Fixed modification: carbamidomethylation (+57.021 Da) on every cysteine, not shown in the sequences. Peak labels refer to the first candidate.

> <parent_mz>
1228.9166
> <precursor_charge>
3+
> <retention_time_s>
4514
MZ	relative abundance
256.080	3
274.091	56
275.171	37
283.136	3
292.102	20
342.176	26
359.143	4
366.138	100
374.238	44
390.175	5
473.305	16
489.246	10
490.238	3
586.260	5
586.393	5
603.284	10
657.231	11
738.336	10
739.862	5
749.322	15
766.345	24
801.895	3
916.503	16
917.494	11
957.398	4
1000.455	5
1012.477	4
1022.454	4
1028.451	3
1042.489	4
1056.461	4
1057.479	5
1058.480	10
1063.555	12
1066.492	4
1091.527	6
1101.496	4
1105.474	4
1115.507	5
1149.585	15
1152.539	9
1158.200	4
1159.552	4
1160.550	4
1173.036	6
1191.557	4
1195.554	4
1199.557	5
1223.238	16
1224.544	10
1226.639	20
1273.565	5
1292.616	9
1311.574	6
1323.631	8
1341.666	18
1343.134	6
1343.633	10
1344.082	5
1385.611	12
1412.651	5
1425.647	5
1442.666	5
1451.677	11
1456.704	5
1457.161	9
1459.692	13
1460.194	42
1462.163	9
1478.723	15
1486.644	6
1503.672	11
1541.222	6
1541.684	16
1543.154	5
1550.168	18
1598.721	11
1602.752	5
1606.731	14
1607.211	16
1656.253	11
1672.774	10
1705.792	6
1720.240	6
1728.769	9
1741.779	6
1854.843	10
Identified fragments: 275.171 = y3; 342.176 = b3; 374.238 = y4; 390.175 = internal-QFN; 473.305 = y5; 489.246 = b4; 586.260 = b5-NH3; 586.393 = y6; 603.284 = b5; 739.862 = y14++; 749.322 = b6-NH3; 766.345 = b6; 801.895 = b14++; 916.503 = y10; 1000.455 = b8; 1091.527 = y20++; 1101.496 = b9; 1199.557 = y22++; 1223.238 = prec-NH3+++; 1226.639 = y12; 1292.616 = y24++; 1311.574 = b22++; 1341.666 = y13; 1343.134 = y25++; 1343.633 = y25++ M+1; 1451.677 = y27-NH3++; 1460.194 = y27++; 1478.723 = y14; 1486.644 = b13-NH3; 1503.672 = b13; 1541.684 = b27-NH3++; 1550.168 = b27++; 1598.721 = y29++; 1602.752 = b14; 1606.731 = b28++; 1656.253 = b29++; 1705.792 = b30++
Candidate: NVQFNYPHTSVTDVTQNNFHN(deam)YFGGSEIVVAGK [99%]
Formula: C165H238N44O53; Precursor error: -0.0 ppm; Bond coverage: 18 of 32; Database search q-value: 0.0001; From protein: Inter-alpha-trypsin inhibitor heavy chain H2 (ITIH2, P19823); Residues: 500-532; Measured neutral mass: 3683.728 Da

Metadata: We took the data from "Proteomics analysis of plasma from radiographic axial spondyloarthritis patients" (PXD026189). Organism: Homo sapiens. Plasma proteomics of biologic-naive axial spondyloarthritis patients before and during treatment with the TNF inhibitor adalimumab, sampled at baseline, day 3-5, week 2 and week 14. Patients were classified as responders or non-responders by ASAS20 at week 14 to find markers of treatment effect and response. Experimental condition: material: depleted plasma; treatment: adalimumab; clinical group: axial spondyloarthritis, non-responder. Protease: trypsin. Instrument of acquisition: Q Exactive HF.